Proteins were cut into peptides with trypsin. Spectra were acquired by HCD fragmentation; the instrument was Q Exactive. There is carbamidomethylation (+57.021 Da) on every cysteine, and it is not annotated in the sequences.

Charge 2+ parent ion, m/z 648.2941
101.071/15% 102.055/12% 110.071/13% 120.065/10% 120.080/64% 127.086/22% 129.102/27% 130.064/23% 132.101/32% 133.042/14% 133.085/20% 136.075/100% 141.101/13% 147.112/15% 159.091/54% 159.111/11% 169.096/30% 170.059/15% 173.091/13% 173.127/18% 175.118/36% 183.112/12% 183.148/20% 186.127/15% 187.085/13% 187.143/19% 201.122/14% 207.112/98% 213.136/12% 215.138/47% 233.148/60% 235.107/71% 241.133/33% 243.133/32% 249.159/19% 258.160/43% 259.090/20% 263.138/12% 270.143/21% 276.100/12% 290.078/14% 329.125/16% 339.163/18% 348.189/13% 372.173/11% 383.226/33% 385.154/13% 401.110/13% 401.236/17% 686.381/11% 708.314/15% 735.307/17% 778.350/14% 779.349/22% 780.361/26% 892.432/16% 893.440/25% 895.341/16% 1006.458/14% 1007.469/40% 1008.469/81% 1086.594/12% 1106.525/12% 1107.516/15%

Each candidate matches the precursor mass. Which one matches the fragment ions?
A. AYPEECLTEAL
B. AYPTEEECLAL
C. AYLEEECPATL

Answer: C
For the b and y ions, the match counts are 2 for A, 2 for B and 7 for C.

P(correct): 99%
Labelled peaks: imm. Y = 136.075, a2 = 207.112, b2 = 235.107, y2 = 233.148, y2-H2O = 215.138, y4-H2O = 383.226, y1 = 132.101, internal-PAT = 270.143, y4 = 401.236, b6 = 735.307, b7 = 895.341, internal-CPA = 329.125, imm. C(cam) = 133.042, b3 = 348.189, imm. E = 102.055, internal-LEE = 372.173